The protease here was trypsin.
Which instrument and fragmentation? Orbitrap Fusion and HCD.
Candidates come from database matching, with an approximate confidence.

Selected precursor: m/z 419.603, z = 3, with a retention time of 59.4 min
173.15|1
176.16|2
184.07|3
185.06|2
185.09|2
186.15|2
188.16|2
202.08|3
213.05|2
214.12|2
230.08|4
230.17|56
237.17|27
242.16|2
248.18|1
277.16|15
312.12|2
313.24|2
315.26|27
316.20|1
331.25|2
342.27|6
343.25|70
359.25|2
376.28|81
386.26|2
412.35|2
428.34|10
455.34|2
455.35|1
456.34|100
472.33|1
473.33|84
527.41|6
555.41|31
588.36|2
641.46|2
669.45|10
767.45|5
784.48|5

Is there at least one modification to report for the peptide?
Modified: yes (a TMT 6/10/11-plex tag on the N-terminus and a TMT 6/10/11-plex tag on K7).

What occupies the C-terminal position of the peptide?
Lysine [K].

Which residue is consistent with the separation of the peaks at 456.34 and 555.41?
gap=99.07; residue=valine (V); residue mass=99.07

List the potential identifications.
(+229.16)-ILVNDPK(+229.16)
Conf.: almost certain

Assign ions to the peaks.
y1 376.28, y2 473.33, y2++ 237.17, y3 588.36, b1 343.25, b2 456.34, b3 555.41, b4 669.45, b5 784.48, y1-NH3 359.25, b5-NH3 767.45, a1 315.26, a2 428.34, a3 527.41, a4 641.46, int ND-CO 202.08, int VN 214.12, int ND 230.08, intact tag 230.17

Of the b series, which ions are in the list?
b1, b2, b3, b4 and b5.

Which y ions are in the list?
y1, y2 and y3.

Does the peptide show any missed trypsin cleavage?
No missed sites.

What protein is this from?
Cyclope, isoform A (cype, Q9VMS1), residues 42 to 48.